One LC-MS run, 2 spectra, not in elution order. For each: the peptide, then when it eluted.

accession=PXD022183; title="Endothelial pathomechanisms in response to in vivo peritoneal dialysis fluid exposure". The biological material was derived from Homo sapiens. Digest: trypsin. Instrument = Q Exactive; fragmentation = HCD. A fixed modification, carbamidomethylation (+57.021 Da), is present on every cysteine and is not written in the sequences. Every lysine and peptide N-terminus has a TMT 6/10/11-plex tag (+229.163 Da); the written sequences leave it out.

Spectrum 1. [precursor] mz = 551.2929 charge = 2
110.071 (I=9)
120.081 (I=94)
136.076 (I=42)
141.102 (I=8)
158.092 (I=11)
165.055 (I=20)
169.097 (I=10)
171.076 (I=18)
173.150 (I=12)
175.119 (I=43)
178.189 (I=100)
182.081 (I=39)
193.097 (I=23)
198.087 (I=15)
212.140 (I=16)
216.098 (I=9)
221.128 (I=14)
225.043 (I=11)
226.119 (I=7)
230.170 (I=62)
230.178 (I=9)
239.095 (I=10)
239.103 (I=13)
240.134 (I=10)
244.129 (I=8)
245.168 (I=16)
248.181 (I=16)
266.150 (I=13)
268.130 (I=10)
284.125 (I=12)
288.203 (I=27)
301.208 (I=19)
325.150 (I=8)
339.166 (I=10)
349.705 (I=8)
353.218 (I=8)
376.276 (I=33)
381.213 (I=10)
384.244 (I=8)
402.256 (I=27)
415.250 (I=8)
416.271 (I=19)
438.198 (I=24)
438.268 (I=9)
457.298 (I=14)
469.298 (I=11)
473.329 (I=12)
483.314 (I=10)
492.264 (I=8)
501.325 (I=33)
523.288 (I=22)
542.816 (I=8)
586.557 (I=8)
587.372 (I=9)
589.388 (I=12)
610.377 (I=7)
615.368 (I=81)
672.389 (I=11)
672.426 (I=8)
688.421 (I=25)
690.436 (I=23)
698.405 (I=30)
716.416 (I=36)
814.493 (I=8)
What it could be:
#1 ATVNTFGY [99%]
Labelled peaks: 182.081 is y1 | 239.103 is y2 | 301.208 is b1 | 402.256 is b2 | 501.325 is b3 | 615.368 is b4 | 716.416 is b5 | 384.244 is b2-H2O | 483.314 is b3-H2O | 698.405 is b5-H2O | 473.329 is a3 | 587.372 is a4 | 688.421 is a5 | 120.081 is imm(F) | 136.076 is imm(Y) | 230.170 is tag ion
Eluted at 75.4 min

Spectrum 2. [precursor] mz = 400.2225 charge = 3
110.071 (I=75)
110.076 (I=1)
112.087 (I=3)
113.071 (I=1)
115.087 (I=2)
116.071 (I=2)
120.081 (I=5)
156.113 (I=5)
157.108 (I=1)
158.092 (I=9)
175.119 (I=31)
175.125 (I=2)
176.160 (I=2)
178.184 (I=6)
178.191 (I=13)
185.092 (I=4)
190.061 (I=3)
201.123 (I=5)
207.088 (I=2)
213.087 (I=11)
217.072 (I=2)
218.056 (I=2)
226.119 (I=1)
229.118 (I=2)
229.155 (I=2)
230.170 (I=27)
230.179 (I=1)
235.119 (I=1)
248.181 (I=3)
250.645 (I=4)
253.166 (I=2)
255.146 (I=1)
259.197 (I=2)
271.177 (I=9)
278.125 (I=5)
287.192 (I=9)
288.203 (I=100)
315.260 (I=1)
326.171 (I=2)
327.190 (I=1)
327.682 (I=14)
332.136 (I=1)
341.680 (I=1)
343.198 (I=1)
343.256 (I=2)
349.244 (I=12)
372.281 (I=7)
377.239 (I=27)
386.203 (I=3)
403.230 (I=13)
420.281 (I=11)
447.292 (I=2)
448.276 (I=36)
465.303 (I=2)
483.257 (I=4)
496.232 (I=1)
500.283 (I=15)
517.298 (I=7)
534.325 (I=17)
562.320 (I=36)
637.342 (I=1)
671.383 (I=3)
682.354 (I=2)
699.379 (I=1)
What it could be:
#1 FANHPDLR [99%]
Labelled peaks: 175.119 is y1 | 288.203 is y2 | 403.230 is y3 | 500.283 is y4 | 250.645 is y4^2 | 637.342 is y5 | 377.239 is b1 | 448.276 is b2 | 562.320 is b3 | 699.379 is b4 | 157.108 is y1-H2O | 158.092 is y1-NH3 | 271.177 is y2-NH3 | 386.203 is y3-NH3 | 483.257 is y4-NH3 | 682.354 is b4-NH3 | 341.680 is b4-NH3^2 | 349.244 is a1 | 420.281 is a2 | 534.325 is a3 | 671.383 is a4 | 185.092 is internal-PD-CO | 201.123 is internal-DL-CO | 213.087 is internal-PD | 229.118 is internal-DL | 235.119 is internal-HP | 326.171 is internal-PDL | 110.071 is imm(H) | 112.087 is imm(R-NH3) | 120.081 is imm(F) | 230.170 is tag ion
Eluted at 47.9 min